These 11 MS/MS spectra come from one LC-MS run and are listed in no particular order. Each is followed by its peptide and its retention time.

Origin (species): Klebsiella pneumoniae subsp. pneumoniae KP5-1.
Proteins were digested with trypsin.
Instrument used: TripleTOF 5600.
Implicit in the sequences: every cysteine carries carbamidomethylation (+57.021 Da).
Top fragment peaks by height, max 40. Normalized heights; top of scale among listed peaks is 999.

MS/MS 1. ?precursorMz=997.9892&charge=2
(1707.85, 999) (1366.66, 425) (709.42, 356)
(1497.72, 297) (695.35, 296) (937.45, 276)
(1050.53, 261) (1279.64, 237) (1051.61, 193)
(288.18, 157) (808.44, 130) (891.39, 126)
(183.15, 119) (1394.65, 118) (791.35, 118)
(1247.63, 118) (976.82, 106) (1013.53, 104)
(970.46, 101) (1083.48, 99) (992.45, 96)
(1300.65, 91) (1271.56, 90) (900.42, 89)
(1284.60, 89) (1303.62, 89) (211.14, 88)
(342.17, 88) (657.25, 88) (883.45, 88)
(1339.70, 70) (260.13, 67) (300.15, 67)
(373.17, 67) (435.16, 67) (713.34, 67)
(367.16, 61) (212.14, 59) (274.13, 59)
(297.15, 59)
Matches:
  WTPIMSTQLEIGYDNVK - confident
Labelled peaks: 695.35 -> y6 | 937.45 -> y8 | 1050.53 -> y9 | 1279.64 -> y11 | 1366.66 -> y12 | 1497.72 -> y13 | 1707.85 -> y15 | 1300.65 -> b11 | 367.16 -> b3-H2O | 211.14 -> int PI | 300.15 -> int EIG
RT (min): 35.4

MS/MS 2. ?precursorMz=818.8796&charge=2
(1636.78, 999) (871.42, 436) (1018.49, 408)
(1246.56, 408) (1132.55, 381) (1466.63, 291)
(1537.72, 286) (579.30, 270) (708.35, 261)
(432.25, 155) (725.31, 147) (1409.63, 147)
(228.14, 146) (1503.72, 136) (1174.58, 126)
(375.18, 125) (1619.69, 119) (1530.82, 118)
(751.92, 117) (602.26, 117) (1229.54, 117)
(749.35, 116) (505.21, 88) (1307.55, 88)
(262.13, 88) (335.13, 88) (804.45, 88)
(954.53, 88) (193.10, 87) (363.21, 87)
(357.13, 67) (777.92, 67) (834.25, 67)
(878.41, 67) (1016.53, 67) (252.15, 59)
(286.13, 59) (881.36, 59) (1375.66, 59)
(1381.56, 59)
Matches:
  VAGYNNFYEFGLDK - confident
Labelled peaks: 432.25 -> y4 | 579.30 -> y5 | 708.35 -> y6 | 871.42 -> y7 | 1018.49 -> y8 | 1132.55 -> y9 | 1246.56 -> y10 | 1409.63 -> y11 | 1466.63 -> y12 | 1537.72 -> y13 | 228.14 -> b3 | 1375.66 -> b12 | 1229.54 -> y10-NH3 | 725.31 -> y12-NH3 2+ | 602.26 -> b6-NH3 | 749.35 -> b7-NH3 | 1636.78 -> parent | 286.13 -> int GLD | 335.13 -> int GYN
RT (min): 33.2

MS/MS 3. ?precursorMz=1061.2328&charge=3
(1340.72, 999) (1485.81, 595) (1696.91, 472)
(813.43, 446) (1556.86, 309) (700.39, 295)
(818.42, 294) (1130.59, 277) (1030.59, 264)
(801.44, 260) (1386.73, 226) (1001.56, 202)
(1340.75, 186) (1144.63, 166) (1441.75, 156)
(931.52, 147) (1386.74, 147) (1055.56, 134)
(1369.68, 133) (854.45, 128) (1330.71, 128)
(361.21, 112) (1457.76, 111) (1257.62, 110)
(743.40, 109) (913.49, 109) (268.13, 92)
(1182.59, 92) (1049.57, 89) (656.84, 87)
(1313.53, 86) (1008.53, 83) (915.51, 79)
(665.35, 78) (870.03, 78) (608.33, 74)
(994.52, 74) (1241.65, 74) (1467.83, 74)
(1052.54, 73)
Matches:
  KTLGGFDVIVNNAGVAPSTPIESITPEIVDK - confident
Labelled peaks: 361.21 -> y3 | 700.39 -> y6 | 801.44 -> y7 | 1001.56 -> y9 | 1130.59 -> y10 | 1340.72 -> y12 | 1441.75 -> y13 | 813.43 -> y15 2+ | 1696.91 -> y16 | 818.42 -> b8 | 931.52 -> b9 | 1030.59 -> b10 | 1144.63 -> b11 | 665.35 -> b13 2+ | 1386.74 -> b14 | 1485.81 -> b15 | 743.40 -> b15 2+ | 1556.86 -> b16 | 1241.65 -> b25 2+ | 913.49 -> b9-H2O | 656.84 -> b13-NH3 2+ | 1369.68 -> b14-NH3 | 1055.56 -> parent-NH3 3+
RT (min): 36.3

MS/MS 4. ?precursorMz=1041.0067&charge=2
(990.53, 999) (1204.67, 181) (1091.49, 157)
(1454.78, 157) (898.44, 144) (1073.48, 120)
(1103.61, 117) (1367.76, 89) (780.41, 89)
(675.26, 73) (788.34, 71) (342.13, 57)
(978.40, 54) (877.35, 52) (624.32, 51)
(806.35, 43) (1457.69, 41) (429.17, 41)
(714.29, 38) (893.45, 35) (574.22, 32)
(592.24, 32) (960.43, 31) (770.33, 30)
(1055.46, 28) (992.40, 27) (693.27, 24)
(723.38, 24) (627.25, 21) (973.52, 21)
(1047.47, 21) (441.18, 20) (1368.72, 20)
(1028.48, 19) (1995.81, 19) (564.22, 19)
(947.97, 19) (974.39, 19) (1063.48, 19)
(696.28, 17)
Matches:
  GEVPDESYTIPLGVANYTR - confident
Labelled peaks: 624.32 -> y5 | 723.38 -> y6 | 780.41 -> y7 | 893.45 -> y8 | 990.53 -> y9 | 1103.61 -> y10 | 1204.67 -> y11 | 1367.76 -> y12 | 1454.78 -> y13 | 898.44 -> y16 2+ | 947.97 -> y17 2+ | 627.25 -> b6 | 714.29 -> b7 | 877.35 -> b8 | 978.40 -> b9 | 1091.49 -> b10 | 1457.69 -> b14 | 973.52 -> y9-NH3 | 696.28 -> b7-H2O | 960.43 -> b9-H2O | 1073.48 -> b10-H2O | 1063.48 -> a10 | 342.13 -> int PDE | 429.17 -> int PDES | 693.27 -> int PDESYT
RT (min): 32.3

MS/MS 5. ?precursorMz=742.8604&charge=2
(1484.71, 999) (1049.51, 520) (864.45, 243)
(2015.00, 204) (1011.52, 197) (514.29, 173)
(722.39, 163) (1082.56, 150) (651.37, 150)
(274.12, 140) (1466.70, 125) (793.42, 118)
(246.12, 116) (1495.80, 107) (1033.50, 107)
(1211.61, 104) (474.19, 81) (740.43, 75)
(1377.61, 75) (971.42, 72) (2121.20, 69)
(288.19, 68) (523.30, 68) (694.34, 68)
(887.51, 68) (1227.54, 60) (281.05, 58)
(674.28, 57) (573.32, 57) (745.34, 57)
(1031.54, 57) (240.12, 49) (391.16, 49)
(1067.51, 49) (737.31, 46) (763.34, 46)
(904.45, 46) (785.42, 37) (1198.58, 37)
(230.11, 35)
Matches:
  SWEAFAAAHPELR - confident
Labelled peaks: 514.29 -> y4 | 651.37 -> y5 | 722.39 -> y6 | 793.42 -> y7 | 864.45 -> y8 | 1011.52 -> y9 | 1082.56 -> y10 | 1211.61 -> y11 | 274.12 -> b2 | 474.19 -> b4 | 763.34 -> b7 | 971.42 -> b9 | 674.28 -> b6-H2O | 745.34 -> b7-H2O | 246.12 -> a2 | 1484.71 -> parent
RT (min): 29.4

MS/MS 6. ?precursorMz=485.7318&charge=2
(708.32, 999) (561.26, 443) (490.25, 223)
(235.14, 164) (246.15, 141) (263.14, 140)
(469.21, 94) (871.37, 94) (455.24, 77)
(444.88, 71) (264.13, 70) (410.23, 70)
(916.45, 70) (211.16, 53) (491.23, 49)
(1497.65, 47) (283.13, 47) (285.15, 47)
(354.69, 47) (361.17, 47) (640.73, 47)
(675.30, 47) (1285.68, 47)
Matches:
  VYFAEDAR - confident
Labelled peaks: 246.15 -> y2 | 361.17 -> y3 | 561.26 -> y5 | 708.32 -> y6 | 871.37 -> y7 | 263.14 -> b2 | 235.14 -> a2
RT (min): 20.7

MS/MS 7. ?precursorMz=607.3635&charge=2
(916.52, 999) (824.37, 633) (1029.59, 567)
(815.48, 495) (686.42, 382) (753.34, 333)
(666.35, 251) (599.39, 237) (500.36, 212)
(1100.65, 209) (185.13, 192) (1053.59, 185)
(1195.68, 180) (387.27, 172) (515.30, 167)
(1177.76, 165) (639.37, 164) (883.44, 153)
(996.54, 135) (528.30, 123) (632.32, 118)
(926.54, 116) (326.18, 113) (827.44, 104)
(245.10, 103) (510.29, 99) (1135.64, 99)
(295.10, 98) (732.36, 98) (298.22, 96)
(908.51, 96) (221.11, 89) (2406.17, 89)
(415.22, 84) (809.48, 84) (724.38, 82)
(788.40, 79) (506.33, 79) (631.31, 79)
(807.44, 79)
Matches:
  LALTEWLVLR - confident
Labelled peaks: 387.27 -> y3 | 500.36 -> y4 | 686.42 -> y5 | 815.48 -> y6 | 916.52 -> y7 | 1029.59 -> y8 | 515.30 -> y8 2+ | 1100.65 -> y9 | 185.13 -> b2 | 298.22 -> b3 | 528.30 -> b5 | 827.44 -> b7 | 926.54 -> b8 | 510.29 -> b5-H2O | 809.48 -> b7-H2O | 908.51 -> b8-H2O | 415.22 -> int ALTE
RT (min): 41.7

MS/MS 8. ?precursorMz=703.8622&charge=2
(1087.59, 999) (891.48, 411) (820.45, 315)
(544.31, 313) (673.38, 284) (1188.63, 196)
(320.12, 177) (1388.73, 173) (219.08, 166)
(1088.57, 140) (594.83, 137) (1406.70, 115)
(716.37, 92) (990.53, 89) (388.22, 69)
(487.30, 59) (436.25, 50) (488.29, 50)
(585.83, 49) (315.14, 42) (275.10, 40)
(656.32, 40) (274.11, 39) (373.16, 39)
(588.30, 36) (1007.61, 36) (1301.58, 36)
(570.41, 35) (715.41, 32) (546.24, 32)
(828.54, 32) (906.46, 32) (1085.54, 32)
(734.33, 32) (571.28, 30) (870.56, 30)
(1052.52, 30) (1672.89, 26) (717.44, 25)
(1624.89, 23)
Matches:
  SMTPVAFWVVNR - confident
Labelled peaks: 388.22 -> y3 | 487.30 -> y4 | 673.38 -> y5 | 820.45 -> y6 | 891.48 -> y7 | 990.53 -> y8 | 1087.59 -> y9 | 544.31 -> y9 2+ | 1188.63 -> y10 | 594.83 -> y10 2+ | 219.08 -> b2 | 320.12 -> b3 | 734.33 -> b7 | 585.83 -> y10-H2O 2+ | 716.37 -> b7-H2O | 1406.70 -> parent
RT (min): 37.4

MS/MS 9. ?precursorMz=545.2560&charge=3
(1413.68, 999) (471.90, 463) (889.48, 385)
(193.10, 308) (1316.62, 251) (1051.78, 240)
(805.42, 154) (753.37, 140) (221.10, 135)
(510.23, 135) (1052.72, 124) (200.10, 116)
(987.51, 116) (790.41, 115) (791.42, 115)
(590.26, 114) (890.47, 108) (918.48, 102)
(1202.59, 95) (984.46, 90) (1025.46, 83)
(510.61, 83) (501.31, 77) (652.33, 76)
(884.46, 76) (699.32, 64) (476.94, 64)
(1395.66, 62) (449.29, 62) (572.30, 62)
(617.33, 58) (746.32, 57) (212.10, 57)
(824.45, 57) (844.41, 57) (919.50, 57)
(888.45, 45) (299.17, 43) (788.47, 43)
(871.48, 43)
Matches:
  GYPNSQYATDAYKR - confident
Labelled peaks: 652.33 -> y5 | 753.37 -> y6 | 824.45 -> y7 | 987.51 -> y8 | 1202.59 -> y10 | 1316.62 -> y11 | 1413.68 -> y12 | 471.90 -> y12 3+ | 221.10 -> b2 | 1395.66 -> y12-H2O | 193.10 -> a2 | 212.10 -> int PN | 590.26 -> int PNSQY
RT (min): 19.1

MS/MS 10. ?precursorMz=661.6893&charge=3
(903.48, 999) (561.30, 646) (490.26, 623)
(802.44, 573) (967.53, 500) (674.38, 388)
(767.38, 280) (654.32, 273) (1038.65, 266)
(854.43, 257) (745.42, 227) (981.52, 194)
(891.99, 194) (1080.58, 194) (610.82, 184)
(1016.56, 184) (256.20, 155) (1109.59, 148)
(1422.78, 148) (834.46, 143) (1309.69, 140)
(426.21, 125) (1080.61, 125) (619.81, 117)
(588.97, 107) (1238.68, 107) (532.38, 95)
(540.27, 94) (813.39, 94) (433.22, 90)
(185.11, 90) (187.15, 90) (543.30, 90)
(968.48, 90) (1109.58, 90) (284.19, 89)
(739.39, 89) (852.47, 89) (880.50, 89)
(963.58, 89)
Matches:
  VTPAEQIDIITGALAGTANK - confident
Labelled peaks: 490.26 -> y5 | 561.30 -> y6 | 674.38 -> y7 | 745.42 -> y8 | 802.44 -> y9 | 903.48 -> y10 | 1016.56 -> y11 | 891.99 -> y18 2+ | 739.39 -> b7 | 854.43 -> b8 | 1080.58 -> b10 | 1238.68 -> b12 | 1309.69 -> b13 | 1422.78 -> b14 | 543.30 -> y6-H2O | 834.46 -> y17-H2O 2+
RT (min): 40.8

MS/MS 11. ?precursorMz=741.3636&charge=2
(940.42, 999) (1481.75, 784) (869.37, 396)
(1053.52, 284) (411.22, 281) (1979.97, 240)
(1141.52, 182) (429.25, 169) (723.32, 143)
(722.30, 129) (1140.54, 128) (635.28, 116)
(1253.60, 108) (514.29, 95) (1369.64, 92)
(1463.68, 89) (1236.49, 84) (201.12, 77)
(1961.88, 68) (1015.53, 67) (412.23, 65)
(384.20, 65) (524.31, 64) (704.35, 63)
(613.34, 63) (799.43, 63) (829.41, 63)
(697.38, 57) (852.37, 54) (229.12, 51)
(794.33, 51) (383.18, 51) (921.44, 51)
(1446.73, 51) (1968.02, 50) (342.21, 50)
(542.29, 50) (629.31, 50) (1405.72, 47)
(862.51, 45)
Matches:
  LDLSIAFSCQAEK - confident
Labelled peaks: 635.28 -> y5 | 722.30 -> y6 | 869.37 -> y7 | 940.42 -> y8 | 1053.52 -> y9 | 1140.54 -> y10 | 1253.60 -> y11 | 229.12 -> b2 | 342.21 -> b3 | 429.25 -> b4 | 613.34 -> b6 | 852.37 -> y7-NH3 | 411.22 -> b4-H2O | 524.31 -> b5-H2O | 201.12 -> a2 | 412.23 -> b4-H2O isotope
RT (min): 32.2